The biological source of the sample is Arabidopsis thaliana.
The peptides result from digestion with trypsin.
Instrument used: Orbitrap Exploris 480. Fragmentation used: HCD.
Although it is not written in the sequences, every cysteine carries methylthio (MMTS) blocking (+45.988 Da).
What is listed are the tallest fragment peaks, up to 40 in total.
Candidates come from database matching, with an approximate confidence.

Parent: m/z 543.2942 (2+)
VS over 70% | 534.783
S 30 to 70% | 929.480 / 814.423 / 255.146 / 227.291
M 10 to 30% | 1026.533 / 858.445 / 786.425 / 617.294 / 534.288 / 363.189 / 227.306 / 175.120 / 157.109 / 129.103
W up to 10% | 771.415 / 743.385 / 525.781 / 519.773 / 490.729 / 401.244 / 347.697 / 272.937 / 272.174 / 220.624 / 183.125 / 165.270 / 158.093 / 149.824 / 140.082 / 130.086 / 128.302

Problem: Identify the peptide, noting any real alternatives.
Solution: RASGGINSAPR (99%)

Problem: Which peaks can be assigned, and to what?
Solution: [(534.78, "parent-NH3++"), (255.15, "y2-NH3"), (929.48, "y10"), (814.42, "b9"), (786.43, "a9"), (175.12, "y1"), (858.45, "y9"), (534.29, "parent-H2O++"), (157.11, "y1-H2O"), (363.19, "b8-H2O++"), (771.42, "y8"), (158.09, "y1-NH3"), (743.39, "b8"), (272.17, "y2")]

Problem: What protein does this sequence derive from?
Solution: F7F22.4 (Q9SHN6), residues 70 to 80; the same sequence is also encoded elsewhere (other genes: 4).

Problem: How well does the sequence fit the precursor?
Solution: Against the calculated m/z of 543.2942, the error is +0.1 ppm.

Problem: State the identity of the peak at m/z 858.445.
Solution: The peak at m/z 858.445 belongs to y9, i.e. the last 9 residues (SGGINSAPR), charge 1+.

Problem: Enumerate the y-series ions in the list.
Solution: y1, y2, y8, y9 and y10.